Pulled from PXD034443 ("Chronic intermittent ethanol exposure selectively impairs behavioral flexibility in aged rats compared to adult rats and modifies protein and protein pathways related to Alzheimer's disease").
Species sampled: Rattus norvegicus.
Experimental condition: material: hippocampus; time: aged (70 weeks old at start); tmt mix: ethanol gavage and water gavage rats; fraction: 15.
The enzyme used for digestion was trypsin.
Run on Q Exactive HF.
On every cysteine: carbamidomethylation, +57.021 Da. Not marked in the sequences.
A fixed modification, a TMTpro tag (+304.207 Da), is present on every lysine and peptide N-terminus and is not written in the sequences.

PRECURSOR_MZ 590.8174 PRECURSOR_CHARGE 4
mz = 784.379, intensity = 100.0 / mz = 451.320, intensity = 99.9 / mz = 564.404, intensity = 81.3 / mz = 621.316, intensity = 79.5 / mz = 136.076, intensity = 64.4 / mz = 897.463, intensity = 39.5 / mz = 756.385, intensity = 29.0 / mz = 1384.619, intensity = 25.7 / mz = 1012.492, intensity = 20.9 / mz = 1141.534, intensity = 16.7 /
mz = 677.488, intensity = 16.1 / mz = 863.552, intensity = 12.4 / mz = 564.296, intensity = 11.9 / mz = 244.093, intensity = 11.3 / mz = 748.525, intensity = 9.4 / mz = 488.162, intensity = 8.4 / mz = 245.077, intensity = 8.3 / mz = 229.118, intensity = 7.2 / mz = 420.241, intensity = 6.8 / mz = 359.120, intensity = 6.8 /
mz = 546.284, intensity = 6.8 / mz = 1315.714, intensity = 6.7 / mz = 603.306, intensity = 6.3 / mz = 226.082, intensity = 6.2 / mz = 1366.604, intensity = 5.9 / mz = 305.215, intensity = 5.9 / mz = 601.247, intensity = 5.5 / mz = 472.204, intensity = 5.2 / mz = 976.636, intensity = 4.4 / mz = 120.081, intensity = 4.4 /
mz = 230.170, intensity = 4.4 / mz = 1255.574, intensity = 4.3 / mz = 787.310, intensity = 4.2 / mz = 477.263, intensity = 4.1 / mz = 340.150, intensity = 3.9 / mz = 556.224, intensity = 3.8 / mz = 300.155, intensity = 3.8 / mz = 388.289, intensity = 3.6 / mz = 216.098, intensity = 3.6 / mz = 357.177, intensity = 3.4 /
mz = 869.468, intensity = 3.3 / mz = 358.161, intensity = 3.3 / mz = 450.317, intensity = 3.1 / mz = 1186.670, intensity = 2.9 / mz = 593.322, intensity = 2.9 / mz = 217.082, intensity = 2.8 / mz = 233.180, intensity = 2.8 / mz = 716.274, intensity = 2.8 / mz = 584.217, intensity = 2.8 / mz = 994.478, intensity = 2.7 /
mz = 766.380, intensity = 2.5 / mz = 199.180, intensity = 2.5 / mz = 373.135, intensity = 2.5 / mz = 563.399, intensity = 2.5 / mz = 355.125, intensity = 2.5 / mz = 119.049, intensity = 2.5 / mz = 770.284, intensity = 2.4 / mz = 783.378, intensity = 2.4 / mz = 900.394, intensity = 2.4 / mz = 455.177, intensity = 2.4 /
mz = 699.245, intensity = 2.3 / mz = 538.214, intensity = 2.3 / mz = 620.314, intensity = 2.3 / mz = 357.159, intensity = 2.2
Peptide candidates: {"DGSGYIDENELDALLK": 0.99}
PTMs: only the fixed ones; Molecular formula: C91[13C]14H168N20[15N]4O36; Mass error: +0.0 ppm; Matched intensity: 91%; Backbone bonds with an ion: 15 of 15; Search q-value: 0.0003; Precursor neutral mass: 2359.240 Da
Assignments:
mz = 784.379, intensity = 100.0, label = b5 / mz = 451.320, intensity = 99.9, label = y1 / mz = 564.404, intensity = 81.3, label = y2 / mz = 621.316, intensity = 79.5, label = b4 / mz = 136.076, intensity = 64.4, label = Y immonium / mz = 897.463, intensity = 39.5, label = b6 / mz = 756.385, intensity = 29.0, label = a5 / mz = 1384.619, intensity = 25.7, label = b10 / mz = 1012.492, intensity = 20.9, label = b7 / mz = 1141.534, intensity = 16.7, label = b8 /
mz = 677.488, intensity = 16.1, label = y3 / mz = 863.552, intensity = 12.4, label = y5 / mz = 564.296, intensity = 11.9, label = b3 / mz = 244.093, intensity = 11.3, label = internal-EN / mz = 748.525, intensity = 9.4, label = y4 / mz = 488.162, intensity = 8.4, label = internal-DENE / mz = 245.077, intensity = 8.3, label = internal-DE / mz = 229.118, intensity = 7.2, label = internal-ID / mz = 420.241, intensity = 6.8, label = b1 / mz = 359.120, intensity = 6.8, label = internal-DEN /
mz = 546.284, intensity = 6.8, label = b3-18 / mz = 1315.714, intensity = 6.7, label = n/a / mz = 603.306, intensity = 6.3, label = b4-18 / mz = 226.082, intensity = 6.2, label = internal-EN-18 / mz = 1366.604, intensity = 5.9, label = b10-18 / mz = 305.215, intensity = 5.9, label = tag ion / mz = 601.247, intensity = 5.5, label = n/a / mz = 472.204, intensity = 5.2, label = internal-IDEN / mz = 976.636, intensity = 4.4, label = y6 / mz = 120.081, intensity = 4.4, label = n/a /
mz = 230.170, intensity = 4.4, label = n/a / mz = 1255.574, intensity = 4.3, label = b9 / mz = 787.310, intensity = 4.2, label = n/a / mz = 477.263, intensity = 4.1, label = b2 / mz = 340.150, intensity = 3.9, label = internal-IDE-18 / mz = 556.224, intensity = 3.8, label = n/a / mz = 300.155, intensity = 3.8, label = internal-LDA / mz = 388.289, intensity = 3.6, label = n/a / mz = 216.098, intensity = 3.6, label = internal-EN-28 / mz = 357.177, intensity = 3.4, label = internal-NEL /
mz = 869.468, intensity = 3.3, label = a6 / mz = 358.161, intensity = 3.3, label = internal-IDE / mz = 450.317, intensity = 3.1, label = n/a / mz = 1186.670, intensity = 2.9, label = n/a / mz = 593.322, intensity = 2.9, label = a4 / mz = 217.082, intensity = 2.8, label = internal-DE-28 / mz = 233.180, intensity = 2.8, label = n/a / mz = 716.274, intensity = 2.8, label = n/a / mz = 584.217, intensity = 2.8, label = n/a / mz = 994.478, intensity = 2.7, label = b7-18 /
mz = 766.380, intensity = 2.5, label = n/a / mz = 199.180, intensity = 2.5, label = n/a / mz = 373.135, intensity = 2.5, label = internal-ENE / mz = 563.399, intensity = 2.5, label = n/a / mz = 355.125, intensity = 2.5, label = internal-ENE-18 / mz = 119.049, intensity = 2.5, label = n/a / mz = 770.284, intensity = 2.4, label = n/a / mz = 783.378, intensity = 2.4, label = n/a / mz = 900.394, intensity = 2.4, label = n/a / mz = 455.177, intensity = 2.4, label = n/a /
mz = 699.245, intensity = 2.3, label = n/a / mz = 538.214, intensity = 2.3, label = n/a / mz = 620.314, intensity = 2.3, label = n/a / mz = 357.159, intensity = 2.2, label = n/a